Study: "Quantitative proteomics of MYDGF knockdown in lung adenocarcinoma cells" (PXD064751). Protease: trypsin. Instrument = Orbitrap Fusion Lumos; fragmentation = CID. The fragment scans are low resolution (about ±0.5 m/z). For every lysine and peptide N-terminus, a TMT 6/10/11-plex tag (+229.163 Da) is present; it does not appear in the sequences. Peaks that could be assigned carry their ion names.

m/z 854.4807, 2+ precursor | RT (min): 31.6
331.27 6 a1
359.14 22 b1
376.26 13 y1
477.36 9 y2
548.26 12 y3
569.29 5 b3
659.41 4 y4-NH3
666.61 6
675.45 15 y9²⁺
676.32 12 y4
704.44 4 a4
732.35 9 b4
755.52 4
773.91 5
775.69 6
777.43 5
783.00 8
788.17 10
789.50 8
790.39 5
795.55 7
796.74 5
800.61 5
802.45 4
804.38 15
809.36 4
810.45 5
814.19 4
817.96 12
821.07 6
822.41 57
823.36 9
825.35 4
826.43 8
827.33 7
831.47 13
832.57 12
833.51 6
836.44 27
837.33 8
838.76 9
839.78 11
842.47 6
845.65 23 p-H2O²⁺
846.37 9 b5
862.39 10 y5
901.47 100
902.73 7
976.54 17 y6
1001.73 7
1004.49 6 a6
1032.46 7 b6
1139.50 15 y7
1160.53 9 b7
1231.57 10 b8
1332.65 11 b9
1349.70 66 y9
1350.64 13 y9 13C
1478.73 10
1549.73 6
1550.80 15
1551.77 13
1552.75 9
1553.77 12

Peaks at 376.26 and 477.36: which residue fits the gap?
A difference of 101.10 is observed; it matches threonine (T), residue mass 101.05.

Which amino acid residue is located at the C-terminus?
Lysine, K.

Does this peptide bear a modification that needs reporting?
No, nothing to report.

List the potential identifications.
- EPLYNWQATK, probability 99%